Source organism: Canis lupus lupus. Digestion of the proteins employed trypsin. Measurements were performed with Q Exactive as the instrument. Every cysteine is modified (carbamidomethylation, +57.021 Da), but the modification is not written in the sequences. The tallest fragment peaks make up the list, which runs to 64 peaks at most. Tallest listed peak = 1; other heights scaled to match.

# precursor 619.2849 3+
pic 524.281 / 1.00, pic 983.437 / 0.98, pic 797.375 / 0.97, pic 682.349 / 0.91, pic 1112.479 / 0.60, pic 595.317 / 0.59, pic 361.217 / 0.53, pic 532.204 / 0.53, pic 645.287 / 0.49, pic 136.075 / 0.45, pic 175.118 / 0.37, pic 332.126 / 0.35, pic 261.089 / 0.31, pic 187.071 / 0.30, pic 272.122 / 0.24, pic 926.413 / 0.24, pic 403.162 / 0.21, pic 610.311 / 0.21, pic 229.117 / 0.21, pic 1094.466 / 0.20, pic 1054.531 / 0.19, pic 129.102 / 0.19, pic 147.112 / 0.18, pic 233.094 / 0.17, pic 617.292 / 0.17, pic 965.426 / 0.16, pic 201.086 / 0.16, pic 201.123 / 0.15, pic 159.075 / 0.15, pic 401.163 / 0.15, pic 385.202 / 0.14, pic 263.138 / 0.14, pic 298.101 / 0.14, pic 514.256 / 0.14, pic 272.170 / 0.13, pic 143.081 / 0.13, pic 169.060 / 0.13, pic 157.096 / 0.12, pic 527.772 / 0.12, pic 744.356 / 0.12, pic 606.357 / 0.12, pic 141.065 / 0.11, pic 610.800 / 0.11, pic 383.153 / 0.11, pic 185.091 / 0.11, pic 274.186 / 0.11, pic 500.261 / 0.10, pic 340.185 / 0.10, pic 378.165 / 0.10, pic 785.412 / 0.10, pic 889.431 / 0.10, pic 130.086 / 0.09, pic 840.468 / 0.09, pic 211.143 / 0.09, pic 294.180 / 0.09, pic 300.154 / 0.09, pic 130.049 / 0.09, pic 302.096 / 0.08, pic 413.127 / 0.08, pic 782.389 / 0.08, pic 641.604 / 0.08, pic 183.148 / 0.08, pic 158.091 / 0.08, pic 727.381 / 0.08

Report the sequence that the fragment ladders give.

The precursor's neutral mass is 1854.833 Da, given m/z 619.2849 and charge 3+.

Start at 19.018 (water plus a proton) and follow the y series from the C-terminus:
y1 175.118: +156.100 = R
y2 274.186: +99.068 = V
y3 361.217: +87.031 = S
y4 524.281: +163.064 = Y
y5 595.317: +71.036 = A
y6 682.349: +87.032 = S
y7 797.375: +115.026 = D
y8 926.413: +129.038 = E
y9 983.437: +57.024 = G
y10 1112.479: +129.042 = E
The whole peptide (MH+) lies 743.36 above the last y ion, matching an unresolved gap

b-ion ladder, read starting at the N-terminus, from a single proton (1.007):
b2 261.089: +260.082 = perhaps E + M (order unknown)
b3 332.126: +71.037 = A
b4 403.162: +71.036 = A
b5 532.204: +129.042 = E
b6 645.287: +113.083 = L/I
b7 744.356: +99.069 = V

Reading, N- to C-terminus: [260.082 Da]AAELVEGEDSAYSVR (unresolved stretches are given as masses). Each L may be isoleucine.

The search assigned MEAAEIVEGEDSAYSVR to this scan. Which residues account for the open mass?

The gap of 260.082 is ME, calculated 260.083.
Peptide mass: 1854.831 Da (calculated).

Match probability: 0.99
Peaks accounted for:
136.075	imm(Y)
141.065	int SA-H2O
143.081	int AA
158.091	y1-NH3
159.075	int SA
169.060	int EG-H2O
175.118	y1
187.071	int EG
201.086	int EA
201.123	int VE-CO
229.117	int VE
233.094	a2
261.089	b2
272.122	int EAA
274.186	y2
302.096	int GED
332.126	b3
361.217	y3
401.163	int EAAE
403.162	b4
524.281	y4
532.204	b5
595.317	y5
617.292	a6
645.287	b6
682.349	y6
744.356	b7
797.375	y7
926.413	y8
965.426	y9-H2O
983.437	y9
1094.466	y10-H2O
1112.479	y10